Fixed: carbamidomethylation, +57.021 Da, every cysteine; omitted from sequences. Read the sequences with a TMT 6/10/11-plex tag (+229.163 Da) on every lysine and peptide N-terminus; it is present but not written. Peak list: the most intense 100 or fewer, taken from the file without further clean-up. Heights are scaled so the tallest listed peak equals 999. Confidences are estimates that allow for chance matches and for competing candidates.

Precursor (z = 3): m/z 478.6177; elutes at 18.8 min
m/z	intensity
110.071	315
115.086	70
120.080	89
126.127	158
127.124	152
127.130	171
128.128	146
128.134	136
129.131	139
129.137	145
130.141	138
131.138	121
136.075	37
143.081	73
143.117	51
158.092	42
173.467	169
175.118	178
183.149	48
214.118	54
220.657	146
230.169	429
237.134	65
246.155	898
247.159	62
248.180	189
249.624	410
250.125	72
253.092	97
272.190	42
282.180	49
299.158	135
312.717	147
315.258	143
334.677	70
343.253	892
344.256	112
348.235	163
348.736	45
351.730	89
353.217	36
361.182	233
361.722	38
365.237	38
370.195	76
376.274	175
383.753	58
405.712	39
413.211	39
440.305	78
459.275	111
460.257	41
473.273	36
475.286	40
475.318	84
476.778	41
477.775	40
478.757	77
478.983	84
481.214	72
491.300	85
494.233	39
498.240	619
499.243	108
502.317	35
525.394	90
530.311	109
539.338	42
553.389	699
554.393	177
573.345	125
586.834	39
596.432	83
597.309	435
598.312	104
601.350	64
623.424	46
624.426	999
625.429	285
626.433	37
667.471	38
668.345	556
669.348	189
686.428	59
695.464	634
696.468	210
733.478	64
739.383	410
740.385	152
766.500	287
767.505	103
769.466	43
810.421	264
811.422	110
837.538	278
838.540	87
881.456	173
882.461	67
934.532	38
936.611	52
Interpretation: IPLAAAAVHDAR [firm]
PTMs: only the fixed ones; Calculated mass: 1432.8353 Da; Intensity explained: 82%; Cleavages seen: 11 of 11; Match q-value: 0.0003; Protein match: tRNA (guanine(37)-N1)-methyltransferase (TRM5, G0SEU7); Protein positions: 405-416; Protein's organism: Chaetomium thermophilum; Observed mass: 1432.831 Da
Fragment ions: y1+ = 175.118; y2+ = 246.155; y3+ = 361.182; y4+ = 498.240; y4++ = 249.624; y5+ = 597.309; y5++ = 299.158; y6+ = 668.345; y6++ = 334.677; y7+ = 739.383; y7++ = 370.195; y8+ = 810.421; y8++ = 405.712; y9+ = 881.456; b1+ = 343.253; b2+ = 440.305; b3+ = 553.389; b4+ = 624.426; b5+ = 695.464; b6+ = 766.500; b7+ = 837.538; b8+ = 936.611; y1-NH3+ = 158.092; y4-NH3+ = 481.214; a1+ = 315.258; a3+ = 525.394; a4+ = 596.432; a5+ = 667.471; internal AA-CO = 115.086; internal AA = 143.081; internal AAA = 214.118; internal VH = 237.134; internal HD = 253.092; internal PLA = 282.180; internal PLAA = 353.217; Imm-H = 110.071; tag ion = 230.169; reporter = 126.127; reporter = 127.124; reporter = 127.130; reporter = 128.128; reporter = 128.134; reporter = 129.131; reporter = 129.137; reporter = 130.141; reporter = 131.138; y2+ iso1 = 247.159; y4++ iso1 = 250.125; b1+ iso1 = 344.256; y4+ iso1 = 499.243; b3+ iso1 = 554.393; y5+ iso1 = 598.312; b4+ iso1 = 625.429; b4+ iso2 = 626.433; y6+ iso1 = 669.348; b5+ iso1 = 696.468; y7+ iso1 = 740.385; b6+ iso1 = 767.505; y8+ iso1 = 811.422; b7+ iso1 = 838.540; y9+ iso1 = 882.461

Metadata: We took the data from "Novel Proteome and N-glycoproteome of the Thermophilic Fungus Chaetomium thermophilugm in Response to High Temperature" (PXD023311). Organism of origin: Thermochaetoides thermophila. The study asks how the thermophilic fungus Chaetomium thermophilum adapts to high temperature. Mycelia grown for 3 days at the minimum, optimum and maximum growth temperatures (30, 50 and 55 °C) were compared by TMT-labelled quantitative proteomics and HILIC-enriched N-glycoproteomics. Experimental condition: strain: CGMCC 3.17990; material: mycelium; medium: CCM medium; time: 3 days growth; temperature: 30, 50 and 55 °C mixed in one TMT set; fraction: 17. Cleavage enzyme: trypsin. The instrument in this experiment was Q Exactive Plus; ions were fragmented by HCD.